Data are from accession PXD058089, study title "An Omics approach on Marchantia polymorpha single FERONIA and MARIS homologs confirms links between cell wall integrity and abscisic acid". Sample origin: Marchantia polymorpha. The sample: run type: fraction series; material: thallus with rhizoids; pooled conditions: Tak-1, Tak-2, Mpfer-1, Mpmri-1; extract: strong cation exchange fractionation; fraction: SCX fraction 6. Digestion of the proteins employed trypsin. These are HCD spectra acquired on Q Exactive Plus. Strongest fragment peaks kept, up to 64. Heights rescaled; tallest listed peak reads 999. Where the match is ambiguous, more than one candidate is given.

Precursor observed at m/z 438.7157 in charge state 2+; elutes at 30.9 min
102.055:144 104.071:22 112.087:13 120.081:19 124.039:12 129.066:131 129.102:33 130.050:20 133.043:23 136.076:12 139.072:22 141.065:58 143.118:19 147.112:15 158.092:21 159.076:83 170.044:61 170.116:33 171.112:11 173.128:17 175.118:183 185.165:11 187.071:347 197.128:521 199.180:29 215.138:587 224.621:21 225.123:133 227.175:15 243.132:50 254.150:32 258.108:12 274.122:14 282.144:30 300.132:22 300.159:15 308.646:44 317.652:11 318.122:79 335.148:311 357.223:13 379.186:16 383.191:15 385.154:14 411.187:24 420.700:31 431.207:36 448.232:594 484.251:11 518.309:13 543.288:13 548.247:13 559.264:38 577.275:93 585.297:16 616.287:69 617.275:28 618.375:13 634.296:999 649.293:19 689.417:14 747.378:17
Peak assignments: 175.118 y1, 335.148 y2, 448.232 y3, 577.275 y4, 634.296 y5, 317.652 y5++, 747.378 y6, 243.132 b2, 158.092 y1-NH3, 318.122 y2-NH3, 431.207 y3-NH3, 559.264 y4-H2O, 616.287 y5-H2O, 617.275 y5-NH3, 308.646 y5-H2O++, 225.123 b2-H2O, 282.144 b3-H2O, 411.187 b4-H2O, 102.055 a1, 215.138 a2, 143.118 internal-IG-CO, 159.076 internal-GE-CO, 171.112 internal-IG, 187.071 internal-GE, 274.122 internal-IC[Carbamidomethyl], 112.087 Imm-R-NH3, 133.043 Imm-C(cam)
Candidates:
* EIGEIC[Carbamidomethyl]R (99%)
Calculated monoisotopic mass: 875.4171 Da; Intensity explained: 75%; Cleavages seen: 6 of 6; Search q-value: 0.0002; Stretches of unproven order: none